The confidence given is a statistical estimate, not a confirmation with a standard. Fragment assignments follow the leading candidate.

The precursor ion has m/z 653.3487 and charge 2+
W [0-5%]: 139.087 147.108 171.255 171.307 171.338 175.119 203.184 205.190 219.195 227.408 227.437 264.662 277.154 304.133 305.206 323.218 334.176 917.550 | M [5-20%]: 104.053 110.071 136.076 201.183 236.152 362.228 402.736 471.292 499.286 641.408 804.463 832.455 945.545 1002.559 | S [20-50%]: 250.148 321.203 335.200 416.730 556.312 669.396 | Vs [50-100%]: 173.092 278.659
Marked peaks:
173.092	y2
304.133	y3
362.228	b1
499.286	b2
556.312	b3
669.396	b4
832.455	b5
416.730	b5²⁺
945.545	b6
1002.559	b7
471.292	a2
804.463	a5
917.550	a6
277.154	int(IY)
334.176	int(GIY)
104.053	M immonium
110.071	H immonium
136.076	Y immonium
ID: [iTRAQ8plex]-GHGIYLGMPG 0.99
Mods: an iTRAQ 8-plex tag on the N-terminus
Formula: C52[13C]7H92N15[15N]O15S
Mass error: -2.0 ppm
Backbone bonds with an ion: 8 of 9
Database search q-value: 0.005
Precursor neutral mass: 1304.683 Da
Order not shown by the fragments: P9-G10

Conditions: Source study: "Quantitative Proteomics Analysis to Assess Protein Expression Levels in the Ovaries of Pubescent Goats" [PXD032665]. The sample was sourced from Capra hircus. Sample details: strain: Anhui white goat; material: ovary; itraq mix: prepubertal and pubertal ovaries. The proteins had been digested by trypsin. The measurements were made on Q Exactive HF.